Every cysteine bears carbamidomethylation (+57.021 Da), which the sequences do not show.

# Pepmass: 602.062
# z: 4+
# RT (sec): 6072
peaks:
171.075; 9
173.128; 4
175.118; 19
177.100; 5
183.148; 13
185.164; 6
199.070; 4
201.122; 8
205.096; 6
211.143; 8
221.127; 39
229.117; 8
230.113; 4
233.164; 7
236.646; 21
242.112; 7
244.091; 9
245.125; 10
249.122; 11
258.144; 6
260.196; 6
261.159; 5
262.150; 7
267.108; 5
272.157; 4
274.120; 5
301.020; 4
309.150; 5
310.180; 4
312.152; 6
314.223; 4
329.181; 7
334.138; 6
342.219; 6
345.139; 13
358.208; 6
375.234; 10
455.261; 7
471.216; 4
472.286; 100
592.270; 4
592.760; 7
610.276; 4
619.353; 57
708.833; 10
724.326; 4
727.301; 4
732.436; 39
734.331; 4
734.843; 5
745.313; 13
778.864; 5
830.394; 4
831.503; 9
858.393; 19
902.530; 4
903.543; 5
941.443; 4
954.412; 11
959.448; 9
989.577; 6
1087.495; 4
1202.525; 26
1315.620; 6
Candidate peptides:
1. TFTEHEITQDLTSAVLFPLSR: 0.99
Modifications: none | Theoretical neutral mass: 2404.2274 Da | Bond coverage: 16 of 20 | Order not fixed by the main ion series: T1-F2, T3-E6
Identified fragments: LS-CO internal 173.128; y1+ 175.118; PL-CO internal 183.148; LS internal 201.122; PL internal 211.143; a2+ 221.127; DL internal 229.117; TQ internal 230.113; LF-CO internal 233.164; y4++ 236.646; QD internal 244.091; y2-NH3+ 245.125; b2+ 249.122; SAV internal 258.144; LF internal 261.159; y2+ 262.150; EH internal 267.108; y5++ 310.180; TQD internal 345.139; y3-NH3+ 358.208; y3+ 375.234; y4-NH3+ 455.261; b8-H2O++ 471.216; y4+ 472.286; b10-H2O++ 592.760; y5+ 619.353; b12++ 708.833; b6-H2O+ 727.301; y6+ 732.436; b6+ 745.313; b14-H2O++ 778.864; a7+ 830.394; y7+ 831.503; b7+ 858.393; y8+ 902.530; b8-H2O+ 941.443; b8+ 959.448; y9+ 989.577; b9+ 1087.495; b10+ 1202.525; b11+ 1315.620

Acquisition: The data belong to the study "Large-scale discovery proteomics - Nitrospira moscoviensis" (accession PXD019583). The origin of the sample is Nitrospira moscoviensis. Conditions of this sample: run type: fraction series; strain: M-1; genome: NZ_CP011801.1; material: cells; medium: NOB mineral salts medium with nitrite; setting: membrane bioreactor, steady state; extract: soluble protein fraction, high pH reversed-phase fractionated; fraction: high pH fraction 6. The digestion used trypsin. Source instrument: Q Exactive.